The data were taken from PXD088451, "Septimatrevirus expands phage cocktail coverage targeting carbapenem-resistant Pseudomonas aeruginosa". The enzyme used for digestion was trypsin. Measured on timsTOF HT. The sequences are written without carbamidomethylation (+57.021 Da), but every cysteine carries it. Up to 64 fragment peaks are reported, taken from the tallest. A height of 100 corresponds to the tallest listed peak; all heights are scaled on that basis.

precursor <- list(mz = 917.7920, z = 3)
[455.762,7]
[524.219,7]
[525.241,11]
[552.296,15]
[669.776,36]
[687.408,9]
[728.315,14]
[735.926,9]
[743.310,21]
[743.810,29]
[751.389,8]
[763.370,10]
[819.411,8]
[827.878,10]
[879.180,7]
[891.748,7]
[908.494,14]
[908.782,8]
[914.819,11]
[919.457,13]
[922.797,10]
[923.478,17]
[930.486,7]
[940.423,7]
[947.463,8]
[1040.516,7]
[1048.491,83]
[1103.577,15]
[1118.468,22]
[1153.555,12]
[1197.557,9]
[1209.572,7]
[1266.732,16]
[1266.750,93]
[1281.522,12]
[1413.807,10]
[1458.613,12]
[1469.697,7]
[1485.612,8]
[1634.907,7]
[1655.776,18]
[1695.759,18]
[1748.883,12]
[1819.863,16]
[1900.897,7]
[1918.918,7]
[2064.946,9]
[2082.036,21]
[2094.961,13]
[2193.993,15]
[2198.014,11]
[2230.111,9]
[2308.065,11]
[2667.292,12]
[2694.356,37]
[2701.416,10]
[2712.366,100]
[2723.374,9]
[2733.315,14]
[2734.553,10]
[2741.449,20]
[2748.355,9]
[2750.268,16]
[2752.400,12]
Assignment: M[+15.9949]AYHDLADNAYGFPLGAQIEIGQLK
Confidence in the match: 0.90
Modifications: oxidation on M1
Monoisotopic mass: 2750.3374 Da
Matched intensity: 29%
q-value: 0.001
Residues whose order the peaks leave open: M1-N9, P14-L15, G16-I19, I21-K25
Marked peaks:
m/z 524.219: b9++
m/z 669.776: b12++
m/z 687.408: y6
m/z 735.926: y14++
m/z 743.310: b13++
m/z 743.810: b13++ M+1
m/z 1118.468: b10
m/z 1266.750: y12
m/z 1281.522: b11
m/z 1413.807: y13
m/z 1485.612: b13
m/z 1695.759: b15
m/z 2064.946: b19
m/z 2193.993: b20